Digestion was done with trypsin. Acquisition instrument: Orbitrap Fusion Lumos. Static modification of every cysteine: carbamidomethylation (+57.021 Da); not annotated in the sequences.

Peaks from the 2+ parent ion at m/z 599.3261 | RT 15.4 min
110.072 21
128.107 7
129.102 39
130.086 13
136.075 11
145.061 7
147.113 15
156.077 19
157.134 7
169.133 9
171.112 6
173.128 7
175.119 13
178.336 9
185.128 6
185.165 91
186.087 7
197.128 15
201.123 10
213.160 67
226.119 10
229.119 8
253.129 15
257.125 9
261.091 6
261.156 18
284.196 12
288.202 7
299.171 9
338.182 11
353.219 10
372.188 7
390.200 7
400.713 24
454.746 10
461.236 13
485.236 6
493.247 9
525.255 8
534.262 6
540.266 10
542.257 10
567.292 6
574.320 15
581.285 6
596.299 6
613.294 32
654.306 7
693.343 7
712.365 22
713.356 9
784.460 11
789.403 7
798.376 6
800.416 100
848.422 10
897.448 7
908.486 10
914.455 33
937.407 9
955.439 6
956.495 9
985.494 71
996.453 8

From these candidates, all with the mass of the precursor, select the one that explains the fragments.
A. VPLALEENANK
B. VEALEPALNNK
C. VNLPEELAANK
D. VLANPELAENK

Which one? D, VLANPELAENK.

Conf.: 99%
Annotated peaks: y1 = 147.113, y2 = 261.156, y3 = 390.200, y4 = 461.236, y5 = 574.320, y7 = 800.416, y7^2+ = 400.713, y8 = 914.455, y9 = 985.494, y9^2+ = 493.247, b2 = 213.160, b3 = 284.196, y1-H2O = 129.102, y1-NH3 = 130.086, y3-H2O = 372.188, a2 = 185.165, int(LA-CO) = 157.134, int(LA) = 185.128, int(AN) = 186.087, int(LAN) = 299.171, int(PELAE) = 540.266, int(PELAEN) = 654.306